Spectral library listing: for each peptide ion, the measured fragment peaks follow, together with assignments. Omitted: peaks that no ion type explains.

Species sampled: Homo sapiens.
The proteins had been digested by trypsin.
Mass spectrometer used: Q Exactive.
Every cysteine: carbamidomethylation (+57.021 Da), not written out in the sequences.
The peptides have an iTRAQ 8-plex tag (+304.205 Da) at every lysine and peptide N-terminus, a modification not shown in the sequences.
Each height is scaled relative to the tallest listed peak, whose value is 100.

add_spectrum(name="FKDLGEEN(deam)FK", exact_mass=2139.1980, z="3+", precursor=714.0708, peakList=[(1238.621,11,"y8-H2O"),(1141.609,10,"y7"),(1028.525,8,"y6"),(999.607,12,"b3"),(771.914,28,"b8^2+"),(695.401,28,"y3-H2O"),(649.879,16,"b6^2+"),(598.383,90,"y2"),(585.359,12,"b5^2+"),(580.376,7,"y2-H2O"),(556.846,11,"b4^2+"),(547.837,8,"b4-H2O^2+"),(500.305,100,"b3^2+"),(452.273,37,"b1"),(451.316,67,"y1"),(442.793,11,"b2^2+"),(424.283,15,"a1"),(305.209,36,"intact tag")])
Posterior probability: 0.98

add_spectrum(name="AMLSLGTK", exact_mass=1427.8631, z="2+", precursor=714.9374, peakList=[(1053.617,9,"y7"),(922.585,8,"y6"),(877.512,6,"b6"),(809.502,14,"y5"),(802.475,9,"b5-H2O"),(722.476,9,"y4"),(707.403,22,"b4"),(689.391,18,"b4-H2O"),(620.374,26,"b3"),(609.383,22,"y3"),(592.378,8,"a3"),(552.360,9,"y2"),(507.286,47,"b2"),(479.292,15,"a2"),(451.315,32,"y1"),(376.246,100,"b1"),(348.253,8,"a1"),(305.209,26,"intact tag")])
Posterior probability: 0.99